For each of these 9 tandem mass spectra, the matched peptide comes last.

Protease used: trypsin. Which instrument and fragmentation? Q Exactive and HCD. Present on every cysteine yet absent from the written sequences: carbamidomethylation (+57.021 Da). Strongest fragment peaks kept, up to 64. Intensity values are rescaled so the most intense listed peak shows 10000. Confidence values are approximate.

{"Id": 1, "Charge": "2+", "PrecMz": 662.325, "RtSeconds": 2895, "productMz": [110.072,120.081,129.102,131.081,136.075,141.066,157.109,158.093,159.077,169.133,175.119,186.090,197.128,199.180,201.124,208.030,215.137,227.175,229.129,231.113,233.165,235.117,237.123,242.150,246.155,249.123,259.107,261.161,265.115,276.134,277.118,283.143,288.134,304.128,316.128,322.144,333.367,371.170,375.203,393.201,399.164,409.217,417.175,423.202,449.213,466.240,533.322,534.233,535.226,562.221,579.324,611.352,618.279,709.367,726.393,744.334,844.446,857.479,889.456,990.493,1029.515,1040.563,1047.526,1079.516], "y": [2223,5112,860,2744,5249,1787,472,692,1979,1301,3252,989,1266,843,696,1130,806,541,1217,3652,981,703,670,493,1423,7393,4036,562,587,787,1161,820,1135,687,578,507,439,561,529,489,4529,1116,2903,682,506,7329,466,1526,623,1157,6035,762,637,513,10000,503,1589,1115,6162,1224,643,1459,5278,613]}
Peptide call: EFGTYFIGYAR (99%)
Bond coverage: 9 of 10
Peak assignments: {"120.08": "imm. F", "131.08": "int GT-CO", "136.08": "imm. Y", "141.07": "int GT-H2O", "157.11": "y1-H2O", "158.09": "y1-NH3", "159.08": "int GT", "175.12": "y1", "229.13": "y2-NH3", "233.17": "int FI-CO", "237.12": "int TY-CO", "246.16": "y2", "249.12": "a2", "259.11": "b2-H2O", "261.16": "int FI", "265.12": "int TY", "277.12": "b2", "316.13": "b3-H2O", "409.22": "y3", "417.18": "b4-H2O", "449.21": "y4-NH3", "466.24": "y4", "579.32": "y5", "709.37": "y6-NH3", "726.39": "y6", "889.46": "y7", "990.49": "y8", "1029.52": "y9-H2O", "1047.53": "y9"}

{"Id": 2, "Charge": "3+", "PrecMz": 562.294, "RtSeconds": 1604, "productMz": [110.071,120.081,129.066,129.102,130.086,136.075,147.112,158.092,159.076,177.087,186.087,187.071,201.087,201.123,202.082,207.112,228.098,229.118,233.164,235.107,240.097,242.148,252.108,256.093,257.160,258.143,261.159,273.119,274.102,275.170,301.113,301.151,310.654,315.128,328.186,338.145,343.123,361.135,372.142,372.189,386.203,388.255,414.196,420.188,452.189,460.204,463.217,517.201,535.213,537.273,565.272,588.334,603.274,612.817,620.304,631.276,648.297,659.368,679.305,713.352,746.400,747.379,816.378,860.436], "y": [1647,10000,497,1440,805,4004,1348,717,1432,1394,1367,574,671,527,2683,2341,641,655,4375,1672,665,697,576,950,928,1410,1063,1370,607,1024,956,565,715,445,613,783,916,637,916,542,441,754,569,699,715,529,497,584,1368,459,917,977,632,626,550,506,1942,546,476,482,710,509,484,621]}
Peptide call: FLAEHNLNSAAEIQK (99%)
Bond coverage: 9 of 14
Peak assignments: {"110.07": "imm. H", "120.08": "imm. F", "129.10": "y1-H2O", "130.09": "y1-NH3", "147.11": "y1", "233.16": "a2", "257.16": "y2-H2O", "258.14": "y2-NH3", "261.16": "b2", "273.12": "int NSA", "275.17": "y2", "338.15": "int AEH", "386.20": "int LNSA", "388.26": "y3", "452.19": "int AEHN", "588.33": "y5", "612.82": "y11^2", "659.37": "y6", "746.40": "y7", "860.44": "y8"}

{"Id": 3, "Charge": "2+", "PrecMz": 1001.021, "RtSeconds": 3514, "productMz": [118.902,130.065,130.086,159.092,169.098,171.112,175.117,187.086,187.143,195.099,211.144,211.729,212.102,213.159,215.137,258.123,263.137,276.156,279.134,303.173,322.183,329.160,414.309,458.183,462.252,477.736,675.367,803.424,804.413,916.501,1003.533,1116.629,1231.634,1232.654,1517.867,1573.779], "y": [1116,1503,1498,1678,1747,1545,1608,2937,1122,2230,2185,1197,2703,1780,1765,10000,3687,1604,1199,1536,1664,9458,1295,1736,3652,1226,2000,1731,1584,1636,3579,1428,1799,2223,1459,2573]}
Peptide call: AWAVNDLDLSLQNVSVEK (99%)
Bond coverage: 11 of 17
Peak assignments: {"130.09": "y1-NH3", "159.09": "imm. W", "171.11": "int AV", "258.12": "b2", "276.16": "y2", "329.16": "b3", "458.18": "int NDLD", "462.25": "y4", "675.37": "y6", "803.42": "y7", "916.50": "y8", "1003.53": "y9", "1116.63": "y10", "1231.63": "y11", "1573.78": "y14"}

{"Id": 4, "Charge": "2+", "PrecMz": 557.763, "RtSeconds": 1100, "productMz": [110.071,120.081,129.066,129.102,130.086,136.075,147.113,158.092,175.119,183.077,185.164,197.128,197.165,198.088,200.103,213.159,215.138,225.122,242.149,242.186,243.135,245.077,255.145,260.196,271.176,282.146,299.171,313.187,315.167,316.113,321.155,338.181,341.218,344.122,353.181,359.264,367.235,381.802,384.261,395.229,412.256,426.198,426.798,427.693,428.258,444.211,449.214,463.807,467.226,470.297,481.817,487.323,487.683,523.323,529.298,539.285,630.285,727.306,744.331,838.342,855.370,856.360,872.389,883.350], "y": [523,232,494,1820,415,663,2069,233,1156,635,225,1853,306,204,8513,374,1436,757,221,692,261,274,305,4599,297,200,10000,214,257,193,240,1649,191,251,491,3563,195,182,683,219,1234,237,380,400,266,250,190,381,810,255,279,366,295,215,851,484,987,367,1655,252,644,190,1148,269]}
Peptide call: ELQNYEYR (99%)
Bond coverage: 6 of 7
Peak assignments: {"136.08": "imm. Y", "158.09": "y1-NH3", "175.12": "y1", "215.14": "a2", "225.12": "b2-H2O", "243.14": "b2", "321.16": "y2-NH3", "338.18": "y2", "353.18": "b3-H2O", "427.69": "y6-H2O^2", "449.21": "y3-H2O", "467.23": "y3", "630.29": "y4", "727.31": "y5-NH3", "744.33": "y5", "855.37": "y6-NH3", "872.39": "y6"}

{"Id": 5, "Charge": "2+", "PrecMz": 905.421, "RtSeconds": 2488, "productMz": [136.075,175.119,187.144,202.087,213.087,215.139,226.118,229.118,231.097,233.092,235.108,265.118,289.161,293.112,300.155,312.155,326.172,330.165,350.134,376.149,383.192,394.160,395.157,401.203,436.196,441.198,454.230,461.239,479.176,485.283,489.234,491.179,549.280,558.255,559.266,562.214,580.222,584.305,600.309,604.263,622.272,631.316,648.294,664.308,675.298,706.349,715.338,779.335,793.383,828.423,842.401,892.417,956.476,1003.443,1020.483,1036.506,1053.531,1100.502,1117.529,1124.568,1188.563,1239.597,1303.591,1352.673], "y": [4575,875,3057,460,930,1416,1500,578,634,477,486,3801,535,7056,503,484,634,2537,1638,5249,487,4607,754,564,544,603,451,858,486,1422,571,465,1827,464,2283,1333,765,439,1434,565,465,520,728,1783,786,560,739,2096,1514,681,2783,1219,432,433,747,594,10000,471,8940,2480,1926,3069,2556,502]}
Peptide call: YETIDAPQIDDLM[Oxidation]NR (99%)
Bond coverage: 13 of 14
Peak assignments: {"136.08": "imm. Y", "175.12": "y1", "187.14": "int TI-CO", "213.09": "int ET-H2O", "215.14": "int TI", "226.12": "int PQ", "229.12": "int ID", "231.10": "int ET", "265.12": "a2", "289.16": "y2", "293.11": "b2", "300.16": "int IDA", "312.16": "int TID-H2O", "330.17": "int TID", "376.15": "b3-H2O", "394.16": "b3", "401.20": "int TIDA", "436.20": "y3", "454.23": "int PQID", "485.28": "y4-CH4SO", "489.23": "b4-H2O", "491.18": "int DDLM[Oxidation]", "549.28": "y4", "559.27": "y9^2", "600.31": "y5-CH4SO", "604.26": "b5-H2O", "622.27": "b5", "664.31": "y5", "675.30": "b6-H2O", "715.34": "y6-CH4SO", "779.34": "y6", "828.42": "y7-CH4SO", "892.42": "y7", "956.48": "y8-CH4SO", "1003.44": "y8-NH3", "1020.48": "y8", "1053.53": "y9-CH4SO", "1100.50": "y9-NH3", "1117.53": "y9", "1124.57": "y10-CH4SO", "1188.56": "y10", "1239.60": "y11-CH4SO", "1303.59": "y11", "1352.67": "y12-CH4SO"}

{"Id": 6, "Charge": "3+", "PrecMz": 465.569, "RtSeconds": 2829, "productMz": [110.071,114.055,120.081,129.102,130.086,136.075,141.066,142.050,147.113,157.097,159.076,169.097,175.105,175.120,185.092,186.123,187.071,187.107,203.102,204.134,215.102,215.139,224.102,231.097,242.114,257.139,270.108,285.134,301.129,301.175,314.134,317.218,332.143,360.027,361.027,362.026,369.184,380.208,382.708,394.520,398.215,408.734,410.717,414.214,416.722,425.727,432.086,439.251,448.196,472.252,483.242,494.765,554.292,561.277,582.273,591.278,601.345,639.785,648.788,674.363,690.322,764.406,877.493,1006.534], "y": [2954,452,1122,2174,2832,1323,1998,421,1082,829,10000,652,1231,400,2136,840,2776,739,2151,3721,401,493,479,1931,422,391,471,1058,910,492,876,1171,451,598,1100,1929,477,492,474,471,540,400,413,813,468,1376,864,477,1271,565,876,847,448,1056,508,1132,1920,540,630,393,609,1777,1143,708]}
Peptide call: DATTELYHFIGK (99%)
Bond coverage: 9 of 11
Peak assignments: {"110.07": "imm. H", "120.08": "imm. F", "129.10": "y1-H2O", "130.09": "y1-NH3", "136.08": "imm. Y", "147.11": "y1", "159.08": "a2", "175.11": "int TT-CO", "185.09": "int TT-H2O", "186.12": "y2-H2O", "187.07": "b2", "187.11": "y2-NH3", "203.10": "int TT", "204.13": "y2", "231.10": "int TE", "257.14": "int HF-CO", "270.11": "b3-H2O", "285.13": "int HF", "301.13": "int YH", "301.18": "y5^2", "314.13": "int TTE-H2O", "317.22": "y3", "332.14": "int TTE", "382.71": "y6^2", "398.22": "int HFI", "414.21": "int LYH", "439.25": "y7^2", "448.20": "int YHF", "494.77": "y8-H2O^2", "554.29": "y9^2", "561.28": "int LYHF", "601.35": "y5", "764.41": "y6", "877.49": "y7", "1006.53": "y8"}

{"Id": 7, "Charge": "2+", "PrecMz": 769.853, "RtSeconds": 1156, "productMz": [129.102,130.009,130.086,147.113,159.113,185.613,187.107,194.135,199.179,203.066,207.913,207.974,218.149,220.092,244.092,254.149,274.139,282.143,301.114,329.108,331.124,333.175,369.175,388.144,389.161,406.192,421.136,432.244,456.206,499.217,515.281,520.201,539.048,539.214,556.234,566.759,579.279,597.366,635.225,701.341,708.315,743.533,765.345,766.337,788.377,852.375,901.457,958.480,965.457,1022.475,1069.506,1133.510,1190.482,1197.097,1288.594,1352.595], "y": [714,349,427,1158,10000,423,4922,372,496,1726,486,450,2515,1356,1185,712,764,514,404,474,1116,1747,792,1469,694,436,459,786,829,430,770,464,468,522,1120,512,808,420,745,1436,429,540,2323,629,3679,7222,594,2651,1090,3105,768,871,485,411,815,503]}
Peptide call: SVSDQGISGEM[Oxidation]VDAK (99%)
Bond coverage: 13 of 14
Peak assignments: {"129.10": "y1-H2O", "130.09": "y1-NH3", "147.11": "y1", "159.11": "a2", "187.11": "b2", "203.07": "int SD", "218.15": "y2", "244.09": "int DQ", "274.14": "b3", "301.11": "int DQG", "331.12": "int SDQ", "333.18": "y3", "388.14": "int SDQG", "389.16": "b4", "421.14": "int SGEM[Oxidation]", "432.24": "y4", "499.22": "b5-H2O", "515.28": "y5-CH4SO", "556.23": "b6-H2O", "579.28": "y5", "701.34": "y7-CH4SO", "708.32": "y6", "765.35": "y7", "788.38": "y8-CH4SO", "852.38": "y8", "901.46": "y9-CH4SO", "958.48": "y10-CH4SO", "965.46": "y9", "1022.48": "y10", "1133.51": "y11-NH3", "1288.59": "y13-CH4SO", "1352.60": "y13"}

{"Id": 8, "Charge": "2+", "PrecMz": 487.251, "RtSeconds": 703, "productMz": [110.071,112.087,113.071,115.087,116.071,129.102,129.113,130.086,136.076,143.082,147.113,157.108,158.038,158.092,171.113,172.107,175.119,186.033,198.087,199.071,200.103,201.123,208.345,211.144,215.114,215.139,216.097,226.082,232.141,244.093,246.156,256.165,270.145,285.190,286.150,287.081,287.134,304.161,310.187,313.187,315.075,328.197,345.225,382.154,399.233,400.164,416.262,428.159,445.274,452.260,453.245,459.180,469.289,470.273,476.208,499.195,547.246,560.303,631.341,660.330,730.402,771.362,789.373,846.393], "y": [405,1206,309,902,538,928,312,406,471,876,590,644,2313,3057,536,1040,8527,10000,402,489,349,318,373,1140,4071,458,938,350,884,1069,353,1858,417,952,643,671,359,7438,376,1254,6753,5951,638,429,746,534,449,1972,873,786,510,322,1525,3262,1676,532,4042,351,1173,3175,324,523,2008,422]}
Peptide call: NEVADAQVK (90%)
Bond coverage: 5 of 8
Peak assignments: {"129.10": "y1-H2O", "130.09": "y1-NH3", "147.11": "y1", "216.10": "a2", "226.08": "b2-H2O", "244.09": "b2", "445.27": "y4", "560.30": "y5", "631.34": "y6", "730.40": "y7"}

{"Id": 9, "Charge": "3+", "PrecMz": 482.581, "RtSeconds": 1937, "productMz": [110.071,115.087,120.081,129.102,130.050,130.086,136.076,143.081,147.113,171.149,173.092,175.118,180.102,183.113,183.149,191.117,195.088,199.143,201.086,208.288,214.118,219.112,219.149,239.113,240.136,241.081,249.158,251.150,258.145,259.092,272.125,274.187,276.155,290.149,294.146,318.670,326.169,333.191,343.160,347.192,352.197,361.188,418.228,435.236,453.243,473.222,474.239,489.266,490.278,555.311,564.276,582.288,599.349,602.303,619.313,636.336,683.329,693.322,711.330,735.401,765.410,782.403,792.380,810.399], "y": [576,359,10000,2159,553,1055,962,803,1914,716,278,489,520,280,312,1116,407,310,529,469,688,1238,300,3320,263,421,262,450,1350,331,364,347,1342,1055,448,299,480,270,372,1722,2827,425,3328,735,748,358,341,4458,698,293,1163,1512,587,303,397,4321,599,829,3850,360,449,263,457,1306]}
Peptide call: THLTEEVFAAAEK (99%)
Bond coverage: 11 of 12
Peak assignments: {"110.07": "imm. H", "115.09": "int AA-CO", "120.08": "imm. F", "129.10": "y1-H2O", "130.09": "y1-NH3", "143.08": "int AA", "147.11": "y1", "173.09": "int AE-CO", "191.12": "int FA-CO", "201.09": "int AE", "214.12": "int AAA", "219.11": "int FA", "239.11": "b2", "241.08": "int EE-H2O", "251.15": "int HL", "258.15": "y2-H2O", "259.09": "int EE", "272.13": "int AAE", "276.16": "y2", "290.15": "int FAA", "318.67": "y6^2", "343.16": "int AAAE", "347.19": "y3", "352.20": "b3", "361.19": "int FAAA", "418.23": "y4", "435.24": "b4-H2O", "453.24": "b4", "473.22": "int LTEE", "489.27": "y5", "564.28": "b5-H2O", "582.29": "b5", "619.31": "y6-NH3", "636.34": "y6", "693.32": "b6-H2O", "711.33": "b6", "735.40": "y7", "782.40": "a7", "792.38": "b7-H2O", "810.40": "b7"}